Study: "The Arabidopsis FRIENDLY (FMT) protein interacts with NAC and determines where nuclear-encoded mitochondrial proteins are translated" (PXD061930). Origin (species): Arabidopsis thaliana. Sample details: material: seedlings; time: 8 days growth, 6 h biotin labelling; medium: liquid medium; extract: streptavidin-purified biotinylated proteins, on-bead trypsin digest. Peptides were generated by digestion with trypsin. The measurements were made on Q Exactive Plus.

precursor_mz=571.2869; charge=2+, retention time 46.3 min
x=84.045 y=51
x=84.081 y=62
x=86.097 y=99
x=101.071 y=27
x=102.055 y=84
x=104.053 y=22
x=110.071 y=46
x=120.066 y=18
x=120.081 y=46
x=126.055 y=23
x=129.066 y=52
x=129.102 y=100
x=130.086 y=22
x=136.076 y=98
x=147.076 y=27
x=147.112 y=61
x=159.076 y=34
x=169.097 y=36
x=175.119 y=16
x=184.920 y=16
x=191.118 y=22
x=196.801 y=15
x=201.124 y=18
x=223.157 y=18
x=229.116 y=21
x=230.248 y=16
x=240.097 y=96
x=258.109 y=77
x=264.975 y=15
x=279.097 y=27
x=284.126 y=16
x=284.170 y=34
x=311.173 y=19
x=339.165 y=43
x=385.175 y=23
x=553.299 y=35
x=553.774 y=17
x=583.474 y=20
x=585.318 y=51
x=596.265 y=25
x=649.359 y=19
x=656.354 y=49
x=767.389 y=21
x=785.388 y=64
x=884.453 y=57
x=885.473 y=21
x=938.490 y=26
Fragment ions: 147.112 = y1 +K, 284.170 = y2 +H, 585.318 = y5 +GML, 656.354 = y6 +A, 785.388 = y7 +E, 884.453 = y8 +V, 258.109 = b2 +EQ, 129.102 = y1-H2O, 130.086 = y1-NH3, 767.389 = y7-H2O, 240.097 = b2-H2O, 339.165 = b3-H2O, 596.265 = b6-H2O, 102.055 = a1, 129.066 = internal AG, 201.124 = internal VE-CO, 229.116 = internal VE, 84.045 = imm. E-H2O, 84.081 = imm. K-NH3, 86.097 = imm. L/I, 101.071 = imm. Q, 104.053 = imm. M, 110.071 = imm. H
Likeliest peptide: EQVEAGMLHK
Match confidence: 0.99
Mods: none
Theoretical neutral mass: 1140.5597 Da
Error: -0.4 ppm
Explained intensity: 65%
Bond coverage: 6 of 9
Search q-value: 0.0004